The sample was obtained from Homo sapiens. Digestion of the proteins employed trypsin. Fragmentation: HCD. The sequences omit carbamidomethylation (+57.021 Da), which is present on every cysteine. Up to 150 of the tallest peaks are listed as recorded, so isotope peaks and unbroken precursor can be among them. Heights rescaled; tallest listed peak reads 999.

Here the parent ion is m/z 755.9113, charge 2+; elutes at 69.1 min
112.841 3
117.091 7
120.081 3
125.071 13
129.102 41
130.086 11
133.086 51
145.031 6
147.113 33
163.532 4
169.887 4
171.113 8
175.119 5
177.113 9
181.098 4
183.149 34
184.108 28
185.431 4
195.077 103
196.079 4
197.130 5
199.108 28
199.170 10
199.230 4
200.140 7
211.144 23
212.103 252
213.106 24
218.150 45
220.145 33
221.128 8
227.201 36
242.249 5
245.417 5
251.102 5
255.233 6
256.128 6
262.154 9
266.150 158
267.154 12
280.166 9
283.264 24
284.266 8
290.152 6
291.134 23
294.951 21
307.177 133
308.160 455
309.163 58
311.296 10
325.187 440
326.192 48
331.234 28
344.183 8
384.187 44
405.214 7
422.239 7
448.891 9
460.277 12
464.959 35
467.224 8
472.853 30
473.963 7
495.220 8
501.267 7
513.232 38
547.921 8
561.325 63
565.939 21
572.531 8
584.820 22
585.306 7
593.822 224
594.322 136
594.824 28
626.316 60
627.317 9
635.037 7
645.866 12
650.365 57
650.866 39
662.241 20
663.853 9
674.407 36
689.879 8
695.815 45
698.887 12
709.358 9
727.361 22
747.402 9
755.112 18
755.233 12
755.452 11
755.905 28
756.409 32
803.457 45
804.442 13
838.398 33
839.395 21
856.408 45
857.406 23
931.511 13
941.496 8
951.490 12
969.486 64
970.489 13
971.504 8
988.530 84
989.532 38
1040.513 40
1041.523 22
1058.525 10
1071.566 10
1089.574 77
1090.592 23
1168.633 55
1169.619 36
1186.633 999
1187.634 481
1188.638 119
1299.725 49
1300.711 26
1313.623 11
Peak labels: y(1) at 147.113 | y(2) at 218.150 | y(3) at 331.234 | y(4) at 460.277 | y(5) at 561.325 | y(6) at 674.407 | y(7) at 803.457 | y(8) at 931.511 | y(9) at 988.530 | y(10) at 1089.574 | y(11) at 1186.633 | y(11) 2+ at 593.822 | y(12) at 1299.725 | y(12) 2+ at 650.365 | y(13) 2+ at 698.887 | b(2) at 212.103 | b(3) at 325.187 | b(4) at 422.239 | y(1)-H2O at 129.102 | y(1)-NH3 at 130.086 | y(2)-H2O at 200.140 | y(9)-NH3 at 971.504 | y(10)-H2O at 1071.566 | y(11)-H2O 2+ at 584.820 | y(11)-NH3 2+ at 585.306 | y(13)-H2O 2+ at 689.879 | b(2)-NH3 at 195.077 | b(3)-H2O at 307.177 | b(3)-NH3 at 308.160 | b(4)-NH3 at 405.214 | a(2) at 184.108 | p-NH3 2+ at 747.402 | p 2+ at 755.905 | internal PT-CO at 171.113 | internal PT-H2O at 181.098 | internal PL-CO at 183.149 | internal PT at 199.108 | internal PL at 211.144 | internal PTG at 256.128 | internal EIT at 344.183 | internal PTGQ at 384.187 | internal PTGQE at 513.232 | internal PLPTGQ at 594.322 | internal PTGQEI at 626.316 | b(2)-NH3 13C at 196.079 | b(2) 13C at 213.106 | b(3)-NH3 13C at 309.163 | b(3) 13C at 326.192 | internal PTGQEI 13C at 627.317 | y(12) 2+ 13C at 650.866 | p 2+ 13C at 756.409 | y(9) 13C at 989.532 | y(11) 13C at 1187.634 | y(11) 13C2 at 1188.638
Plausible peptides:
1. NPLPTGQEITEIAK, 99%
Mods: none
Chemical formula: C66H111N17O23
Calculated mass: 1509.8039 Da
Bond coverage: 13 of 13
Protein's organism: Homo sapiens
Neutral mass: 1509.808 Da
Order not shown by the fragments: none